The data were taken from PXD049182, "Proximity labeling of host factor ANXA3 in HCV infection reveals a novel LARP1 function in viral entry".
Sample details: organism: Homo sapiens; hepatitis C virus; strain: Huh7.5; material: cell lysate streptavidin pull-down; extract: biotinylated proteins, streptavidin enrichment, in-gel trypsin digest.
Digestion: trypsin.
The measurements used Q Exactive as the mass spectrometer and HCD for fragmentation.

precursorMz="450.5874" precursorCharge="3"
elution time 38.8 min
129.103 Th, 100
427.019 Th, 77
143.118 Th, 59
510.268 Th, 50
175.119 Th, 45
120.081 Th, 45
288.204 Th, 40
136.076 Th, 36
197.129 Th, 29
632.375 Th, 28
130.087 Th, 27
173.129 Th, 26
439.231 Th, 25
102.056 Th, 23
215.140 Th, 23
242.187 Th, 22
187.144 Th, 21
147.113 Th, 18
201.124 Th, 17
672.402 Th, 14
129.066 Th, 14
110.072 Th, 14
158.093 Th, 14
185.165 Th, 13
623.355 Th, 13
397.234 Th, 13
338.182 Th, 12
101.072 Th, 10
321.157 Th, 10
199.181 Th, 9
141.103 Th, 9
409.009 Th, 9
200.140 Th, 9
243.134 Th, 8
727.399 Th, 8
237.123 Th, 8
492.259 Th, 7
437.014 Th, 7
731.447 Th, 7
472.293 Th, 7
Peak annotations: 175.119: y(1) +R, 338.182: y(2) +Y, 439.231: y(3) +T, 510.268: y(4) +A, 623.355: y(5) +I, 727.399: b(6), 158.093: y(1)-NH3, 321.157: y(2)-NH3, 492.259: y(4)-H2O, 129.103: a(1), 102.056: immonium E, 136.076: immonium Y
Ranked matches:
- (+57.02)-VKLEAEIATYR [30%]
- VK(+57.02)LEAEIATYR [20%]
- VKLEAE(+57.02)IATYR [15%]
- VKLE(+57.02)AEIATYR [10%]